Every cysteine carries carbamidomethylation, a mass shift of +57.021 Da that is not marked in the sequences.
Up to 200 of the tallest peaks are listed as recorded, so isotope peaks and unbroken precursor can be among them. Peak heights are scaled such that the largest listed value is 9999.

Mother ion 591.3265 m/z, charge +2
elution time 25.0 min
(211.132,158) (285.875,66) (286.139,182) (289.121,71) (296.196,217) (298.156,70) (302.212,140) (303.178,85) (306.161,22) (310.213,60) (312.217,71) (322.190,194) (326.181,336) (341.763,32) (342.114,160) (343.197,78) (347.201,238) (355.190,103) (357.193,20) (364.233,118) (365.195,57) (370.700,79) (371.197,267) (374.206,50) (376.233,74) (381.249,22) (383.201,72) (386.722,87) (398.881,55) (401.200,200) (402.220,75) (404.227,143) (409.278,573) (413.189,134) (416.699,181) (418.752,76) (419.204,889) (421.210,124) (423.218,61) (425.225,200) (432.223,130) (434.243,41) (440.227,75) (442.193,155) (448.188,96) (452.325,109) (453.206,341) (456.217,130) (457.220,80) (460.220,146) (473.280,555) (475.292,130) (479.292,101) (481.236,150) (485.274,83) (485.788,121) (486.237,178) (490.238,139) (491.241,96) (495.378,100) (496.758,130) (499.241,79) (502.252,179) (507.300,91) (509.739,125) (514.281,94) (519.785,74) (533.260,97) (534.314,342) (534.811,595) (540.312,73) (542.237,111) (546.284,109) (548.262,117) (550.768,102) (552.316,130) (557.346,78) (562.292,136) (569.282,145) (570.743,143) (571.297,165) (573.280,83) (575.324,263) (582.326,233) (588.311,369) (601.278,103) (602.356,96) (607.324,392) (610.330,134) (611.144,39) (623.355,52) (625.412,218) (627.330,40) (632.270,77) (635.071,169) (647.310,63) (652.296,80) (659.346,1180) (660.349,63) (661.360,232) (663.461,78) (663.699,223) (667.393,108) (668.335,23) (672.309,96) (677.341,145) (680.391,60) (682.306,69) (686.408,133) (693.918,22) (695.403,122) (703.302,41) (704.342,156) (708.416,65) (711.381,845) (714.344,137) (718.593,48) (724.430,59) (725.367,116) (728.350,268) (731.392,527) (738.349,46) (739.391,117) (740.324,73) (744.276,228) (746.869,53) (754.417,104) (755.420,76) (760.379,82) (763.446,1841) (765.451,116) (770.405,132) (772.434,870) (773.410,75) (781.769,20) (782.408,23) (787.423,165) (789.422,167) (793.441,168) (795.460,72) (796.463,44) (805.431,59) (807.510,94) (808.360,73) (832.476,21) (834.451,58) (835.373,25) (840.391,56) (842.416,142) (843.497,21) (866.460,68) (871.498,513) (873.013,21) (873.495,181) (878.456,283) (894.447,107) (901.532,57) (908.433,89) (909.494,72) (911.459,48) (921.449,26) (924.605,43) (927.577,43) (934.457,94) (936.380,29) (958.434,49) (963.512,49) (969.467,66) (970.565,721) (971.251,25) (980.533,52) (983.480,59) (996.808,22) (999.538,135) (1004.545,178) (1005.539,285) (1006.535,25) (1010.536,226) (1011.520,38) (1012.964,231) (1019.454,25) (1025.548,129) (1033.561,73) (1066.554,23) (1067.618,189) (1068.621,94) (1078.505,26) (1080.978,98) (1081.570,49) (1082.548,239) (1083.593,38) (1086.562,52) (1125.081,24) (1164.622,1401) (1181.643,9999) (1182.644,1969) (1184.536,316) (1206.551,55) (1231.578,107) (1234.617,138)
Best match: RFN(+0.98)ALQYLR [0.70]
Peak labels:
b6-H2O++	357.193
b3-H2O	401.200
b3	419.204
y3-NH3	434.243
b4	490.238
b4 M+1	491.241
y4-NH3	562.292
precursor-H2O++	582.326
b6-NH3	714.344
b6	731.392
y6	763.446
y7	878.456
b7	894.447
y8	1025.548
precursor	1181.643
precursor M+1	1182.644

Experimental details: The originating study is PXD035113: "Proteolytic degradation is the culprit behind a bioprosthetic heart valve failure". Sample organism: Homo sapiens. Digestion of the proteins employed trypsin. Which instrument? maXis.